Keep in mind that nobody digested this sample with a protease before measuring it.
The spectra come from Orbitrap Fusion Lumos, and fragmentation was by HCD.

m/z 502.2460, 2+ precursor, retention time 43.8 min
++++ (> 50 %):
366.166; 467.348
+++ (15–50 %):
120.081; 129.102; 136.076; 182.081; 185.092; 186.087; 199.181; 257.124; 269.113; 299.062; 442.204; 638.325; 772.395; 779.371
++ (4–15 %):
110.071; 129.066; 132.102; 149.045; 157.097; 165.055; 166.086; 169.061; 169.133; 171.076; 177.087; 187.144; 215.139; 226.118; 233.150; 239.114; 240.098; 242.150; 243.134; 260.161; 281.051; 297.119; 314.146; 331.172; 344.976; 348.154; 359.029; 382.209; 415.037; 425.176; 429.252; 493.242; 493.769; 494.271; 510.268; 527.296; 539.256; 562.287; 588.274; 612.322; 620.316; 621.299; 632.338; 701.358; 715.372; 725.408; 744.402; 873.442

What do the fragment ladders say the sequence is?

The 2+ precursor at m/z 502.2460 corresponds to a neutral mass of 1002.477 Da.

Series: y; read from: C-terminus; start: water plus a proton (19.018):
y1 182.081: +163.063 = Y
y2 269.113: +87.032 = S
y3 366.166: +97.053 = P
y5 562.287: +196.121 = a gap consistent with P + V
From the final y ion to the full peptide (MH+): 441.20 = unidentified residues

The b ladder begins at 1.007 (a proton) and is read from the N-terminus:
b2 186.087: +185.080 = a gap consistent with A + N, or G + Q
b3 314.146: +128.059 = Q
b4 442.204: +128.058 = Q
b5 539.256: +97.052 = P
b6 638.325: +99.069 = V
Remainder from the last b ion to MH+ minus water: 347.15 = unidentified residues

Sequence with mass gaps: [185.080]QQPVPSY.

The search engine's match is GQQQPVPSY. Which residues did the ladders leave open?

185.080 = GQ (calculated 185.080)
Total: 1002.477 Da calculated, 1002.477 Da from the precursor.

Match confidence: 99%
Peaks accounted for: 366.166 [y3] | 269.113 [y2] | 182.081 [y1] | 136.076 [immonium Y] | 186.087 [b2] | 442.204 [b4] | 638.325 [b6] | 314.146 [b3] | 297.119 [b3-NH3] | 348.154 [y3-H2O] | 621.299 [b6-NH3] | 169.061 [b2-NH3] | 539.256 [b5] | 425.176 [b4-NH3] | 562.287 [y5] | 620.316 [b6-H2O] | 493.242 [prec-H2O 2+]